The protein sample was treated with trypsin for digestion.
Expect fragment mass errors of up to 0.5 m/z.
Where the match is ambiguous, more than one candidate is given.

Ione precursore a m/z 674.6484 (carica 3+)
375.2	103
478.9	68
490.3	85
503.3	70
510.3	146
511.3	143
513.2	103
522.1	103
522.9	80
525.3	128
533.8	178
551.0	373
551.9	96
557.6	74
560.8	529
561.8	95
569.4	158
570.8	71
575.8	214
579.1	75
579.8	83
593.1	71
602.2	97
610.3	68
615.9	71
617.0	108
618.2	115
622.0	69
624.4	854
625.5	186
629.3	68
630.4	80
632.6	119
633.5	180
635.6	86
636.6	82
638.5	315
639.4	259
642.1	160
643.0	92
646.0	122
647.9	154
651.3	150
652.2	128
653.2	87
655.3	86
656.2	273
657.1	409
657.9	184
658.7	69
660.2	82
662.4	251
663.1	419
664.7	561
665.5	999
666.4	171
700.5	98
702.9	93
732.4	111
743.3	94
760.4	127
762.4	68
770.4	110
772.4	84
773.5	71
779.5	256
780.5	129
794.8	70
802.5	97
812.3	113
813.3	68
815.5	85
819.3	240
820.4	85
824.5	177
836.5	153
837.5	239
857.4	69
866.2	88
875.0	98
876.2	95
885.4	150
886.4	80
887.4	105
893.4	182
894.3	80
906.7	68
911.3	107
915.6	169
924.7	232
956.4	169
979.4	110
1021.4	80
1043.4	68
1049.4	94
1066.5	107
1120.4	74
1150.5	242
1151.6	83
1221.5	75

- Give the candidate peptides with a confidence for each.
    VYHDGSLLASC[Carbamidomethyl]SNDQTVR - 0.99

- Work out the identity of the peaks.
  375.2 is y_3, 478.9 is b_9++, 503.3 is y_4, 533.8 is y_9++, 569.4 is y_10++, 602.2 is b_11++, 618.2 is y_5, 646.0 is b_12++, 702.9 is b_13++, 732.4 is y_6, 760.4 is b_14++, 772.4 is b_7, 819.3 is y_7, 820.4 is y_7 13C, 824.5 is b_15++, 857.4 is a_8, 875.0 is b_16++, 885.4 is b_8, 886.4 is b_8 13C, 924.7 is b_17++, 956.4 is b_9, 979.4 is y_8, 1043.4 is b_10, 1066.5 is y_9, 1120.4 is y_10-NH3

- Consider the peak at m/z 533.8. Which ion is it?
  At m/z 533.8: y_9++, corresponding to the last 9 residues (SCSNDQTVR), charge 2+.